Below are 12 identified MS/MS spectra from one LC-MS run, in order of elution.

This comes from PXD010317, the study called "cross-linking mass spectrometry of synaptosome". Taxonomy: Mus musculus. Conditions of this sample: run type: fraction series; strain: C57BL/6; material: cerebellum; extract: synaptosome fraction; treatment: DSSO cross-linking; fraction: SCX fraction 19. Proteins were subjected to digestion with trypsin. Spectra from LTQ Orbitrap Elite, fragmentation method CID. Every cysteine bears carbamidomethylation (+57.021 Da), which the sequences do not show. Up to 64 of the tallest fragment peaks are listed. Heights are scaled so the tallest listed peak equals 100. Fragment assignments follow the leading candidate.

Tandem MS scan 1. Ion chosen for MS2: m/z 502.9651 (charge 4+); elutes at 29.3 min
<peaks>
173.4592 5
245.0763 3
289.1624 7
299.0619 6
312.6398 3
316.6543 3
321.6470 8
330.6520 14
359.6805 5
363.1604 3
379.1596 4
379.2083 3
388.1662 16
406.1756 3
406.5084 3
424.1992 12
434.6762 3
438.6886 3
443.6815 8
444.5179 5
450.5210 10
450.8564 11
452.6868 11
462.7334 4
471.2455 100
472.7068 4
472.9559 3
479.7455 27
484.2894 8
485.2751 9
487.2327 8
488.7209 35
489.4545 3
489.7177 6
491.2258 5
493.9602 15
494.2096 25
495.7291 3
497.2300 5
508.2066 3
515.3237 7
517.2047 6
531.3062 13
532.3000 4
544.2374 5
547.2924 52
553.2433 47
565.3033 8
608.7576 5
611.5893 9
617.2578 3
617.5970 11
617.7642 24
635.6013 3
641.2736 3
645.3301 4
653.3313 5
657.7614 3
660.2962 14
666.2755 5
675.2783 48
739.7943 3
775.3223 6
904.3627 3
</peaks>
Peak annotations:
ED internal 245.0763
b6-H2O^2 321.6470
b6^2 330.6520
y5^2 359.6805
b7-H2O^2 379.1596
b7^2 388.1662
y6^2 424.1992
b8-H2O^2 443.6815
y10^3 450.5210
y10^3 13C 450.8564
b8^2 452.6868
y7^2 488.7209
b9-H2O^2 508.2066
b9^2 517.2047
y8-H2O^2 544.2374
y8^2 553.2433
y9-H2O^2 608.7576
y14^3 617.5970
y9^2 617.7642
y15^3 641.2736
b6 660.2962
y10-H2O^2 666.2755
y10^2 675.2783
y11^2 739.7943
b7 775.3223
b8 904.3627
First choice: SARESEDEEEEEEERR
Est. probability: 0.99
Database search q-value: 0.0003
Protein: Transmembrane protein 132E (Tmem132e, Q6IEE6)
Precursor neutral mass: 2007.831 Da
Residues whose order the peaks leave open: R3-S5, E12-R16

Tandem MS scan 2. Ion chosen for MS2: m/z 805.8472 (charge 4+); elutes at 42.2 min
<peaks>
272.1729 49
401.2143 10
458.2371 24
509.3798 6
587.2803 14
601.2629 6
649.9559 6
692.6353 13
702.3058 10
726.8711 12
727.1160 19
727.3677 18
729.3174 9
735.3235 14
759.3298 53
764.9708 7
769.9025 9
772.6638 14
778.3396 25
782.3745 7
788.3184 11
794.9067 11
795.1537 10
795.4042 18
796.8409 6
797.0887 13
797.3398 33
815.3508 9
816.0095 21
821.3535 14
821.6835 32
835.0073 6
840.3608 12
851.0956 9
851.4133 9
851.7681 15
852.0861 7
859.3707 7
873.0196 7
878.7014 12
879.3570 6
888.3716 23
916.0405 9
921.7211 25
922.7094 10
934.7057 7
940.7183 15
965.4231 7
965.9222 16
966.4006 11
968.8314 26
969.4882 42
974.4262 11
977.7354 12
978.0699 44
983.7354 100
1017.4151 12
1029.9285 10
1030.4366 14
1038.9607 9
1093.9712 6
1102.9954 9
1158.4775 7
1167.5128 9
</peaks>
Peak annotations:
y2 272.1729
y3 401.2143
y4 458.2371
y5 587.2803
b18^3 692.6353
y6 702.3058
b19^3 735.3235
y7 759.3298
b20^3 778.3396
b21^3 821.3535
b21^3 13C 821.6835
b22^3 840.3608
b15^2 859.3707
b23^3 878.7014
y8 888.3716
b24^3 921.7211
b25^3 940.7183
b17-NH3^2 965.4231
b26^3 983.7354
y9 1017.4151
b18-NH3^2 1029.9285
b18-NH3^2 13C 1030.4366
b19-NH3^2 1093.9712
b20-NH3^2 1158.4775
First choice: QPVHRGPGDEEQEEETQEQEEGDEGEPR
Est. probability: 0.90
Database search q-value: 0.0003
Protein: E3 ubiquitin-protein ligase RNF167 (Rnf167, Q91XF4)
Precursor neutral mass: 3219.360 Da
Residues whose order the peaks leave open: Q1-E15, T16-E18, P27-R28

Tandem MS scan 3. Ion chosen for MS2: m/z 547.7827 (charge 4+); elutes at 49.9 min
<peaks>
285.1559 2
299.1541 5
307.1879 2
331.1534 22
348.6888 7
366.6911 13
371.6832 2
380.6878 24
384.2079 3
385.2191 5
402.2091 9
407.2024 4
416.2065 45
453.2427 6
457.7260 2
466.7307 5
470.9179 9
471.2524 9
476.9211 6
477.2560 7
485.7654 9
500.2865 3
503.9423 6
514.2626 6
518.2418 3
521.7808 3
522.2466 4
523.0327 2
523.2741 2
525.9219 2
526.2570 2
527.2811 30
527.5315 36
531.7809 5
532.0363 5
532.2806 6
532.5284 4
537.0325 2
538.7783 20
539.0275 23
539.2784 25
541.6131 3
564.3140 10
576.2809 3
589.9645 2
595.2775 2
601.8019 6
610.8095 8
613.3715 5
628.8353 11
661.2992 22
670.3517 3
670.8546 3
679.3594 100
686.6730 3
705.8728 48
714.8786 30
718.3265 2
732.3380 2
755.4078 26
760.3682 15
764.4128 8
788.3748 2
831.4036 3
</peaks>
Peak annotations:
y5^2 307.1879
b5^2 331.1534
b6-H2O^2 371.6832
b6^2 380.6878
b3 385.2191
b7-H2O^2 407.2024
b7^2 416.2065
y11^3 453.2427
b8-H2O^2 457.7260
b8^2 466.7307
y12^3 476.9211
y12^3 13C 477.2560
y8^2 500.2865
b4 514.2626
b9-H2O^2 522.2466
b13^3 525.9219
b13^3 13C 526.2570
precursor-CH4SO^4 531.7809
precursor-CH4SO^4 13C 532.0363
y9^2 564.3140
b10^2 595.2775
y5 613.3715
y10^2 628.8353
b5 661.2992
y11-H2O^2 670.3517
y11-H2O^2 13C 670.8546
y11^2 679.3594
y12-H2O^2 705.8728
y12^2 714.8786
y13-H2O^2 755.4078
b6 760.3682
y13^2 764.4128
b13^2 788.3748
b7 831.4036
First choice: IRDEM[+15.9949]VATEQERTPLQQK
Est. probability: 0.99
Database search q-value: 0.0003
Protein: Sarcoplasmic/endoplasmic reticulum calcium ATPase 2 (Atp2a2, O55143)
Precursor neutral mass: 2187.102 Da
Residues whose order the peaks leave open: I1-D3, E11-T13, P14-K18

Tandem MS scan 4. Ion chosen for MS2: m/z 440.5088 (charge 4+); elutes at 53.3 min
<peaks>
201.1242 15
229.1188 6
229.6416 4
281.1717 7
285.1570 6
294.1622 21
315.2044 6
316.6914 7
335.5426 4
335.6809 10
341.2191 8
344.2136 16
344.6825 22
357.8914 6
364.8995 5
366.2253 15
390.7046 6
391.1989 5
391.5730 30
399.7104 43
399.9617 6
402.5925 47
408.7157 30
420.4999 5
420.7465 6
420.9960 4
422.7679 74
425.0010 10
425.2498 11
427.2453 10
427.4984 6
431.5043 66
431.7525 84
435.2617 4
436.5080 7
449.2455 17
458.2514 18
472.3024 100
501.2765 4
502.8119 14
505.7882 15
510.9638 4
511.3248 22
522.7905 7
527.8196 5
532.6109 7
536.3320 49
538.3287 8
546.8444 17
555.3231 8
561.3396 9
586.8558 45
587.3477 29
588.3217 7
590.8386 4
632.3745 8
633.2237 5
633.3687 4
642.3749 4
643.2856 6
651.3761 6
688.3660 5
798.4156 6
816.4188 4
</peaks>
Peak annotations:
b4^2 229.6416
y5^2 281.1717
b5-H2O^2 285.1570
b5^2 294.1622
y9^3 315.2044
y6^2 316.6914
b6-H2O^2 335.6809
QVL internal 341.2191
b6^2 344.6825
y10^3 357.8914
y7^2 366.2253
y11^3 391.5730
b7-H2O^2 399.7104
b7^2 408.7157
y8^2 422.7679
b8-H2O^2 449.2455
b8^2 458.2514
y9^2 472.3024
b9-H2O^2 505.7882
y10-NH3^2 527.8196
y10^2 536.3320
b10-H2O^2 555.3231
y5 561.3396
y11^2 586.8558
b11-H2O^2 590.8386
y6 632.3745
y12-H2O^2 642.3749
y12^2 651.3761
b6 688.3660
b7-H2O 798.4156
b7 816.4188
First choice: VRTTETQVLVASAQKK
Est. probability: 0.99
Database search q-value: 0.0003
Protein: Histidine--tRNA ligase, cytoplasmic (Hars1, Q61035)
Precursor neutral mass: 1758.006 Da
Residues whose order the peaks leave open: V1-T4, S12-K16

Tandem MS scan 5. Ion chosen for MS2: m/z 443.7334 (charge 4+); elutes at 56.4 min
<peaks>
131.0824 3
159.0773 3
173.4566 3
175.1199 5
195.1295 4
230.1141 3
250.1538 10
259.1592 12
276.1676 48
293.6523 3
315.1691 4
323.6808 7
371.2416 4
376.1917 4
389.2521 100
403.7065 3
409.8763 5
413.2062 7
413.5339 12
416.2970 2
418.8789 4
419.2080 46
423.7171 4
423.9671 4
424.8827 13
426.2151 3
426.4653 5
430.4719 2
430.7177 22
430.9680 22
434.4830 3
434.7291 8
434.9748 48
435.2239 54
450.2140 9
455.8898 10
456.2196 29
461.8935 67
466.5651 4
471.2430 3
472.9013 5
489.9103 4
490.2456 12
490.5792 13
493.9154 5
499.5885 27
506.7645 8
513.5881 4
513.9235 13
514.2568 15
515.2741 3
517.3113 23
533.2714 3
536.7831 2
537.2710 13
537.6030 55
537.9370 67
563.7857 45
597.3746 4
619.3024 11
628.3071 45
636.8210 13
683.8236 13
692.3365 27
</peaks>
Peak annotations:
y1 175.1199
y3^2 195.1295
y4-H2O^2 250.1538
y4^2 259.1592
y2 276.1676
y5-NH3^2 315.1691
y5^2 323.6808
y3-H2O 371.2416
b10^3 376.1917
y3 389.2521
b11^3 419.2080
b12^3 461.8935
b8^2 471.2430
b13^3 499.5885
b9^2 506.7645
y13^3 515.2741
y4 517.3113
b14^3 533.2714
b10^2 563.7857
b11-H2O^2 619.3024
b11^2 628.3071
b12-NH3^2 683.8236
b12^2 692.3365
First choice: DLERERAAANEQLTR
Est. probability: 0.99
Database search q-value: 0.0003
Protein: MICOS complex subunit Mic19 (Chchd3, Q9CRB9)
Precursor neutral mass: 1770.904 Da
Residues whose order the peaks leave open: D1-L2, E3-A8

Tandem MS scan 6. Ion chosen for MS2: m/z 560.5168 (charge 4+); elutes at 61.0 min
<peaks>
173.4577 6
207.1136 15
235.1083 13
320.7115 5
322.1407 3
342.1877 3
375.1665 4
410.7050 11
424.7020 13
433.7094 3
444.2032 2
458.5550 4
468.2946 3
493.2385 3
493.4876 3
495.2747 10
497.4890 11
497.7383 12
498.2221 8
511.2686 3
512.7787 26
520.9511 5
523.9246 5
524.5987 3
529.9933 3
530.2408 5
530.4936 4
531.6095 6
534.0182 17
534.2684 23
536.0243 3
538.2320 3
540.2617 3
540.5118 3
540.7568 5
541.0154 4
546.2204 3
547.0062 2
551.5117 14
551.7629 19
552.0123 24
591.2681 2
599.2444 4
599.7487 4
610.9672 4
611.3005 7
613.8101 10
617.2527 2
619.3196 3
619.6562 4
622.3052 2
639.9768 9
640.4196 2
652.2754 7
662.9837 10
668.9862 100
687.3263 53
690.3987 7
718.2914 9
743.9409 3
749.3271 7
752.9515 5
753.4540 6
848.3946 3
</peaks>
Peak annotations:
a2 207.1136
b2 235.1083
b3 322.1407
y8^3 342.1877
y11^3 458.5550
y8^2 512.7787
y13^3 523.9246
b5-H2O 538.2320
PVM[+15.9949]SD internal 546.2204
y15^3 610.9672
y15^3 13C 611.3005
y10^2 613.8101
y16^3 639.9768
b6-H2O 652.2754
y17^3 668.9862
y11^2 687.3263
b7-H2O 749.3271
b8-H2O 848.3946
First choice: AYSSFNPVM[+15.9949]SDPNRPPCRK
Est. probability: 0.90
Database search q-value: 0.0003
Protein: Carboxypeptidase E (Cpe, Q00493)
Precursor neutral mass: 2238.038 Da
Residues whose order the peaks leave open: A1-Y2, F5-N6, P7-V8, S10-D11, P12-K19

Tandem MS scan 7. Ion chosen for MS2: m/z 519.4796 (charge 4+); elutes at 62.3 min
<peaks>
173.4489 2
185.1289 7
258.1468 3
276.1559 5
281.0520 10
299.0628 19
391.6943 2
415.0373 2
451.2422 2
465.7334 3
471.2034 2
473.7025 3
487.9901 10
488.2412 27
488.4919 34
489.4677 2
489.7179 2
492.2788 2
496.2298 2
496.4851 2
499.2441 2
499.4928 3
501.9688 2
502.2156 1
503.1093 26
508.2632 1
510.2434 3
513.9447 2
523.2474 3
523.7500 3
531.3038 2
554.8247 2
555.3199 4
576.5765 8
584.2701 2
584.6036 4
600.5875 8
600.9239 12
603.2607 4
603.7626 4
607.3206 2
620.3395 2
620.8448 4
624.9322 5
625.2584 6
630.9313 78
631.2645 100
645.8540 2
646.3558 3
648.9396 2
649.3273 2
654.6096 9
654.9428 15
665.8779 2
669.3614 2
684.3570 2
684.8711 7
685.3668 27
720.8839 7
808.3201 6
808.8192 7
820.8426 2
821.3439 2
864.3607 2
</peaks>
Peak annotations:
b2 185.1289
y2-H2O 258.1468
y2 276.1559
y11^3 471.2034
y4-NH3 502.2156
y14^3 576.5765
b15^3 600.5875
b15^3 13C 600.9239
y15^3 630.9313
y15^3 13C 631.2645
y16^3 654.6096
y16^3 13C 654.9428
y13^2 820.8426
y13^2 13C 821.3439
y14^2 864.3607
First choice: LAYSNDGEHWM[+15.9949]VHQDEK
Est. probability: 0.90
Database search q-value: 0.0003
Protein: EGF-like repeat and discoidin I-like domain-containing protein 3 (Edil3, O35474)
Precursor neutral mass: 2073.889 Da
Residues whose order the peaks leave open: N5-D6, G7-D15, E16-K17

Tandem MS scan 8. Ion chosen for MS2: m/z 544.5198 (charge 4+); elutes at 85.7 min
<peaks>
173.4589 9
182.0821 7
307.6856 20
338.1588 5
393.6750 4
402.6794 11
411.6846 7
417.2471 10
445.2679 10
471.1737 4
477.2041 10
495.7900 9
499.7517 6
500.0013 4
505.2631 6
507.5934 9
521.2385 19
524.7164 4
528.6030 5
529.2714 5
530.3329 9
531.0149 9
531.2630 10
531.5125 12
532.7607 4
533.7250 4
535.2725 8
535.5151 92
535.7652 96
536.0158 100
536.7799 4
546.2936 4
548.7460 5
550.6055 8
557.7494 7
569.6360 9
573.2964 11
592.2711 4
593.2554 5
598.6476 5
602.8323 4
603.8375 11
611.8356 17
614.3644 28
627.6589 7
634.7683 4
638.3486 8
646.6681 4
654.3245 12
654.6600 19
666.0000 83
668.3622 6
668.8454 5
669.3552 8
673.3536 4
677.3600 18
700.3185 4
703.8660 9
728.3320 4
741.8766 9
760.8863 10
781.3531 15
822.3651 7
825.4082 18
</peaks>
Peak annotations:
y6^2 307.6856
b7-H2O^2 338.1588
b8-H2O^2 402.6794
b8^2 411.6846
y8^2 445.2679
b9^2 477.2041
y9^2 495.7900
b14^3 521.2385
y14^3 528.6030
b10-H2O^2 533.7250
b6 592.2711
b11^2 593.2554
y11-H2O^2 602.8323
y11^2 611.8356
y6 614.3644
b12-H2O^2 634.7683
y12-NH3^2 668.8454
y12^2 677.3600
y13^2 741.8766
b14^2 781.3531
b8 822.3651
First choice: RSSSSSTEMMTTFKPALSAR
Est. probability: 0.90
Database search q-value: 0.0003
Protein: SLIT-ROBO Rho GTPase-activating protein 3 (Srgap3, Q812A2)
Precursor neutral mass: 2174.050 Da
Residues whose order the peaks leave open: R1-S6, M10-T11, F13-K14, P15-R20

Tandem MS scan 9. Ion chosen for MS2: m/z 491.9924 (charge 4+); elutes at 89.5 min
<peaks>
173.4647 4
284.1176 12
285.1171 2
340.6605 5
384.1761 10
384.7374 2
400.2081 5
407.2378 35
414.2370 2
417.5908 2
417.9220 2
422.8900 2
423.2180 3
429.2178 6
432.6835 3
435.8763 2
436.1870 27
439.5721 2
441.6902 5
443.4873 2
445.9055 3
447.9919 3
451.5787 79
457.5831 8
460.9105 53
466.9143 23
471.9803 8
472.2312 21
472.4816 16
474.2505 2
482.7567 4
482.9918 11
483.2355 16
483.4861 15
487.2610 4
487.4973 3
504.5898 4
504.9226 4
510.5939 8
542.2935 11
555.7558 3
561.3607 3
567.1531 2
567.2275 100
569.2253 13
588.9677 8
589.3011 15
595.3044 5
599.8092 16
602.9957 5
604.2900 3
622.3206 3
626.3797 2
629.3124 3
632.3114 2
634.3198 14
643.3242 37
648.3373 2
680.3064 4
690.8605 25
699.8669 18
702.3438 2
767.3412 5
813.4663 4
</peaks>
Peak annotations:
y4^2 284.1176
y5^2 340.6605
y6^2 384.1761
b11^3 400.2081
b4 414.2370
b12^3 429.2178
y7-H2O^2 432.6835
y3 436.1870
y7^2 441.6902
b13^3 466.9143
b14^3 510.5939
b10^2 542.2935
y4 567.2275
b11^2 599.8092
b12-H2O^2 634.3198
b12^2 643.3242
y5 680.3064
b13-H2O^2 690.8605
b13^2 699.8669
y6 767.3412
First choice: KGDIVARDEVDSLMCEK
Est. probability: 0.90
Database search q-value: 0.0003
Protein: Serine/threonine-protein kinase N2 (Pkn2, Q8BWW9)
Precursor neutral mass: 1963.940 Da
Residues whose order the peaks leave open: K1-I4, V5-V10, C15-K17

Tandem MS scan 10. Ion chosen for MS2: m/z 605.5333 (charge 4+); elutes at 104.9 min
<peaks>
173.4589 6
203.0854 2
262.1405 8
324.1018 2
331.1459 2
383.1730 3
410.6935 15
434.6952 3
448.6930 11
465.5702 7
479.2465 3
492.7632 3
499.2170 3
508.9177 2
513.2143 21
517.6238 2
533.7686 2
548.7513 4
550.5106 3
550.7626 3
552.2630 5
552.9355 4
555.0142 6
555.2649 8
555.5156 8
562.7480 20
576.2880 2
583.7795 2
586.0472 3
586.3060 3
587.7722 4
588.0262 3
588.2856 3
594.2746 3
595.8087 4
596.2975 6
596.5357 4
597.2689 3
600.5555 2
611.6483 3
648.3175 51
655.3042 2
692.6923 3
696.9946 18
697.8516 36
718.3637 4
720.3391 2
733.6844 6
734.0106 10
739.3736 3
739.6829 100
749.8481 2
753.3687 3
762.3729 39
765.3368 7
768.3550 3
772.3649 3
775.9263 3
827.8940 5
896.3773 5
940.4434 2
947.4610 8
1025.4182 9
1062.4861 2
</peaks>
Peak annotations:
b2 203.0854
y2 262.1405
b3 331.1459
b6^2 383.1730
b7^2 448.6930
y12^3 465.5702
b8^2 513.2143
y14^3 552.2630
y18^4 555.0142
y18^4 13C 555.2649
y18^4 13C2 555.5156
b9^2 562.7480
y9^2 576.2880
y19^4 587.7722
y19^4 13C 588.0262
y11^2 648.3175
y17^3 696.9946
y12^2 697.8516
y18^3 739.6829
y13-H2O^2 753.3687
y13^2 762.3729
b6 765.3368
y14^2 827.8940
b7 896.3773
b16^2 940.4434
b8 1025.4182
First choice: AMQDRYMEVSGNLRDLYDDK
Est. probability: 0.99
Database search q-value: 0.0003
Protein: Splicing factor 3A subunit 3 (Sf3a3, Q9D554)
Precursor neutral mass: 2418.104 Da
Residues whose order the peaks leave open: D4-Y6, S10-G11, N12-L16, Y17-D18, D19-K20

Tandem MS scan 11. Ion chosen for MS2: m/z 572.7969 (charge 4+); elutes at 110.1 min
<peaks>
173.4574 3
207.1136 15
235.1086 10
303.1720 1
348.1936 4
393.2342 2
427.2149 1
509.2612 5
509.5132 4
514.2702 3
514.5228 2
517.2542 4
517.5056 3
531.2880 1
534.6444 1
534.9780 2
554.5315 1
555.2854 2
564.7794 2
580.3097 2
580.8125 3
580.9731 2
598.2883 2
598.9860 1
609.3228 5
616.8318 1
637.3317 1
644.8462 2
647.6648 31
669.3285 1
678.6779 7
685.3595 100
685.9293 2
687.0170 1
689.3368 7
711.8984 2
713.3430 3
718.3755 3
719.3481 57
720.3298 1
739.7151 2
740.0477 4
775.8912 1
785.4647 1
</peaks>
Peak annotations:
a2 207.1136
b2 235.1086
b3 348.1936
b7^2 427.2149
y20^4 514.2702
y20^4 13C 514.5228
PPHAGG internal 517.2542
y16^3 531.2880
b10^2 564.7794
y17^3 580.3097
y12^2 580.8125
y18^3 609.3228
y14^2 644.8462
y19^3 647.6648
y20^3 685.3595
y15^2 718.3755
y21^3 739.7151
y21^3 13C 740.0477
First choice: AYIDSFRFGAPPHAGGGIGLER
Est. probability: 0.90
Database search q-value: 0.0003
Protein: Aspartate--tRNA ligase, cytoplasmic (Dars1, Q922B2)
Precursor neutral mass: 2287.158 Da
Residues whose order the peaks leave open: G9-A10, P11-R22

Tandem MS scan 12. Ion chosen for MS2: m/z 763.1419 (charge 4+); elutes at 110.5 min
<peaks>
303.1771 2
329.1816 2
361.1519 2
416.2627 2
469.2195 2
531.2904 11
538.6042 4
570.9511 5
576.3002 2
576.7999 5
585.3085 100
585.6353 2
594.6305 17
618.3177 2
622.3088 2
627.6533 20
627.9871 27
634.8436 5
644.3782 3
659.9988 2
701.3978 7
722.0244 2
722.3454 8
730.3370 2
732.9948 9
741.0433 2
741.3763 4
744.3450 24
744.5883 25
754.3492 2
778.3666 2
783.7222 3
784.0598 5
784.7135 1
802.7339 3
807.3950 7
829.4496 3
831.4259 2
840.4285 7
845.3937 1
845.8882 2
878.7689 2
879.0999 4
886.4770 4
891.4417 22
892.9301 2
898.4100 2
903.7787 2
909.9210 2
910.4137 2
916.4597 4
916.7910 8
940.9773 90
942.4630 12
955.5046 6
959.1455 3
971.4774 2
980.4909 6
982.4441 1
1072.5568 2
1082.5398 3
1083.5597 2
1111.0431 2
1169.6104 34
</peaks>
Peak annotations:
y2 303.1771
y3 416.2627
PWGQ internal 469.2195
y4 531.2904
b15^3 538.6042
b16^3 570.9511
y10-H2O^2 576.3002
y10-NH3^2 576.7999
y10^2 585.3085
b17^3 594.6305
b18^3 627.6533
b18^3 13C 627.9871
y11^2 634.8436
y5 644.3782
b19^3 659.9988
y6 701.3978
b20^3 722.0244
b21^3 741.0433
b14-H2O^2 741.3763
b22^3 783.7222
b22^3 13C 784.0598
b23^3 802.7339
b15^2 807.3950
y7 829.4496
b24^3 840.4285
b25^3 878.7689
b25^3 13C 879.0999
y8 886.4770
b17^2 891.4417
b26^3 916.4597
b26^3 13C 916.7910
b18^2 940.9773
b27^3 959.1455
b19-H2O^2 980.4909
y9 1072.5568
b20^2 1082.5398
b21^2 1111.0431
y10 1169.6104
First choice: IDISRRGNAGDCLANPAVPWGQGIDIQR
Est. probability: 0.90
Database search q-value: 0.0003
Protein: Glutamate receptor 1 (Gria1, P23818)
Precursor neutral mass: 3048.538 Da
Residues whose order the peaks leave open: I1-N15